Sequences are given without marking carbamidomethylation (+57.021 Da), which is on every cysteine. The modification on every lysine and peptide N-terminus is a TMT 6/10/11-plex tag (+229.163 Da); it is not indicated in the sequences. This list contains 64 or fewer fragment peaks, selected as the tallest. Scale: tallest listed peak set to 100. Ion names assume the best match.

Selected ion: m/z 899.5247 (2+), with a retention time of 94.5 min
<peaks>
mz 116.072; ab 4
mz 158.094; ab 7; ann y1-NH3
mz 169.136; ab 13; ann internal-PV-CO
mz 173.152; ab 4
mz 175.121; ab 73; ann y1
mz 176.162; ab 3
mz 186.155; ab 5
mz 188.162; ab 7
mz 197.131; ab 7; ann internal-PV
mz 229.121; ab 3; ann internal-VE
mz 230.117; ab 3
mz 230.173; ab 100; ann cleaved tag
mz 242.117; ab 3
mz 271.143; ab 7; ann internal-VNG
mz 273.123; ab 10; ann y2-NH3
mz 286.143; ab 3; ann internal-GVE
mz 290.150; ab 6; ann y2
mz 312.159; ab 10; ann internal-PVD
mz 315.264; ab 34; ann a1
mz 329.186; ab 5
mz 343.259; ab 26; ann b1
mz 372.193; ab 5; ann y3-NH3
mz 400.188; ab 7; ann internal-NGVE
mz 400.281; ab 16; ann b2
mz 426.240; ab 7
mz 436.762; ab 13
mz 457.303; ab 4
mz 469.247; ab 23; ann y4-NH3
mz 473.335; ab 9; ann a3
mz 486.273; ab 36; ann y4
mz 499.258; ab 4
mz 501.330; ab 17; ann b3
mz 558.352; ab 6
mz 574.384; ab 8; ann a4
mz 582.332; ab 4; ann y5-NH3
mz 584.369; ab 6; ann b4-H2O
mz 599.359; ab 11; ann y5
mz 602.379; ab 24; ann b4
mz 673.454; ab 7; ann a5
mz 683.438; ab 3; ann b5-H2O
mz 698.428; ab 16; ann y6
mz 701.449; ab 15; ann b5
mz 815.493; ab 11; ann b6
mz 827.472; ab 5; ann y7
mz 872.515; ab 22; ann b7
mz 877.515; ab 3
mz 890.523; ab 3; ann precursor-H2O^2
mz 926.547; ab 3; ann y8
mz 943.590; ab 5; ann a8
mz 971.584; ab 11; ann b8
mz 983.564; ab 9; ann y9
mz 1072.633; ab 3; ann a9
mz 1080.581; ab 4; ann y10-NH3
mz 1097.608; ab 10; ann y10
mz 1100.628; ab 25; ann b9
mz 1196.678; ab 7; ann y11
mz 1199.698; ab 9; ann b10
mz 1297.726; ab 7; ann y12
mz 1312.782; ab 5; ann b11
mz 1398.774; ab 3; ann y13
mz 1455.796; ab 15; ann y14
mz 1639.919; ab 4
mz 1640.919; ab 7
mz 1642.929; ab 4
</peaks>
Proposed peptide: IGTTVNGVEVLPVDR - 0.99
Modified residues: only the fixed ones | Precursor mass error: +8.3 ppm | Explained intensity: 88% | Cleavages seen: 13 of 14 | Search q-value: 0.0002 | Source protein: Redox-sensing transcriptional repressor Rex (rex, B8FVF9) | Taxon: Desulfitobacterium hafniense | Residues whose order the peaks leave open: P12-V13

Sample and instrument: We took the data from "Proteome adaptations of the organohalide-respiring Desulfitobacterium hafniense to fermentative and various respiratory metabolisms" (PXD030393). Source species: Desulfitobacterium hafniense DCB-2. Experimental condition: strain: DCB-2; material: cells; extract: OFF-Gel peptide fraction; fraction: 02. The peptides result from digestion with trypsin. Run on Orbitrap Fusion Lumos, fragmented with HCD.